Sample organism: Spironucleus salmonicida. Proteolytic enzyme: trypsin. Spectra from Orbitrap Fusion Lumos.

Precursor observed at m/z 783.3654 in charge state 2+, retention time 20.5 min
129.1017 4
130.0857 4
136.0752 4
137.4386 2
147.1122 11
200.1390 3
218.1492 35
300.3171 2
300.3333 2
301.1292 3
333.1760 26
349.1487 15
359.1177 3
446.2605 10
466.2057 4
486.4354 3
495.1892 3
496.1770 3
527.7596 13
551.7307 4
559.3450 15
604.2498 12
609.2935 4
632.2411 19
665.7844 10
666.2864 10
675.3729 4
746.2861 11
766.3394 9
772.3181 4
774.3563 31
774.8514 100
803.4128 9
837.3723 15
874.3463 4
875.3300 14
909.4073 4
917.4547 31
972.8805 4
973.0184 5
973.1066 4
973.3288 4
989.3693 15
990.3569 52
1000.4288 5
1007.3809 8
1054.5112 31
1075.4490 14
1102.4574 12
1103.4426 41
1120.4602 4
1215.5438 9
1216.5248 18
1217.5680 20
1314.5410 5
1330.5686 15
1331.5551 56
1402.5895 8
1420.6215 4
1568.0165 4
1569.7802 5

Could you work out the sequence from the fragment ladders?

At charge 2+, a precursor m/z of 783.3654 gives a neutral mass of 1564.716 Da.

y ladder, starting at 19.018 for water plus a proton, read from the C-terminus:
y1 147.1122: +128.0944 = K
y2 218.1492: +71.0370 = A
y3 333.1760: +115.0268 = D
y4 446.2605: +113.0845 = L/I
y5 559.3450: +113.0845 = L/I
y7 803.4128: +244.0678 = maybe D + E; order not shown
y8 917.4547: +114.0419 = N
y9 1054.5112: +137.0565 = H
y10 1217.5680: +163.0568 = Y
Delta (MH+ - last y): 348.16 = unidentified residues

b ladder, starting at 1.007 for a proton, read from the N-terminus:
b(n) 349.1487: +348.1414 = unidentified residues
b(n) 1007.3809: +658.2322 = unidentified residues
b(n) 1120.4602: +113.0793 = L/I

Sequence with mass gaps: [348.1414 Da]YHN[244.0678 Da]LLDAK. Read L as L or I.

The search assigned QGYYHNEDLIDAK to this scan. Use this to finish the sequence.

QGY accounts for the 348.1414 gap (calc. 348.143).
ED accounts for the 244.0678 gap (calc. 244.070).
Total: 1564.716 Da calculated, 1564.716 Da from the precursor.

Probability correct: 99%
Explained peaks: 774.8514: precursor-NH3^2, 1331.5551: b11-NH3, 990.3569: b8-NH3, 1103.4426: b9-NH3, 218.1492: y2, 1054.5112: y9, 917.4547: y8, 774.3563: precursor-H2O^2, 333.1760: y3, 1217.5680: y10, 632.2411: b5-NH3, 1216.5248: b10-NH3, 559.3450: y5, 989.3693: b8-H2O, 1330.5686: b11-H2O, 349.1487: b3, 875.3300: b7-NH3, 527.7596: y9^2, 1102.4574: b9-H2O, 746.2861: b6-NH3, 147.1122: y1, 446.2605: y4, 666.2864: b11-H2O^2 isotope, 665.7844: b11-H2O^2, 803.4128: y7, 1215.5438: b10-H2O, 1402.5895: b12-NH3, 1007.3809: b8, 136.0752: immonium Y, 129.1017: y1-H2O, 551.7307: b9-H2O^2, 1120.4602: b9, 874.3463: b7-H2O, 1420.6215: y12-NH3, 609.2935: y10^2, 130.0857: y1-NH3, 200.1390: y2-H2O, 495.1892: b4-NH3, 496.1770: internal-HNED, 359.1177: internal-NED, 301.1292: internal-YH